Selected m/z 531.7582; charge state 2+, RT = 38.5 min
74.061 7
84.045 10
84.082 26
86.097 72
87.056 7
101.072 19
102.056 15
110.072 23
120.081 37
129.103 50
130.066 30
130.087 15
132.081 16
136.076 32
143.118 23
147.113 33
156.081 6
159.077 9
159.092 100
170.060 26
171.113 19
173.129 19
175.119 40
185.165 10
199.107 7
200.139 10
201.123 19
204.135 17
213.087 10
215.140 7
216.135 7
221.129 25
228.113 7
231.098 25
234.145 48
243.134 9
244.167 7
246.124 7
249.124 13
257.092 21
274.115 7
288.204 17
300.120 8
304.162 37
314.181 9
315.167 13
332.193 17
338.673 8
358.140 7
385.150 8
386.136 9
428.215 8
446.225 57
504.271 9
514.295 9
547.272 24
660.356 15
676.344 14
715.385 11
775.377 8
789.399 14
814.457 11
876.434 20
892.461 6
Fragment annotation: y(1) at 147.113; y(2) at 234.145; y(4) at 446.225; y(5) at 547.272; y(6) at 660.356; y(7) at 789.399; y(8) at 876.434; y(1)-18 at 129.103; y(1)-17 at 130.087; y(2)-18 at 216.135; y(4)-18 at 428.215; b(3)-18 at 385.150; a(2) at 246.124; internal PDS at 300.120; T immonium at 74.061; E-18 immonium at 84.045; K-17 immonium at 84.082; L/I immonium at 86.097; E immonium at 102.056; W immonium at 159.092
Proposed sequence: WSEITPDSK - 0.99
Modified residues: none
Intensity explained: 44%
Bonds covered: 7 of 8
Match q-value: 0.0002
Observed mass: 1061.502 Da

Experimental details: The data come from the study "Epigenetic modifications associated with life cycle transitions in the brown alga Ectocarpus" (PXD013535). The origin of the sample is Ectocarpus siliculosus. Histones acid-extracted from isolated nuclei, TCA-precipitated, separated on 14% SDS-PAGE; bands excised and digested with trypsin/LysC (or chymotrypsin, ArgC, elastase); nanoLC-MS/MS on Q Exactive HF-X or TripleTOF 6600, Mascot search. Recorded for this sample: strain: Ec32; material: histones from isolated nuclei; extract: acid-extracted histones, SDS-PAGE gel band, protease digest. Digest: trypsin. Mass spectrometer: Q Exactive HF-X. Fragmentation method: HCD.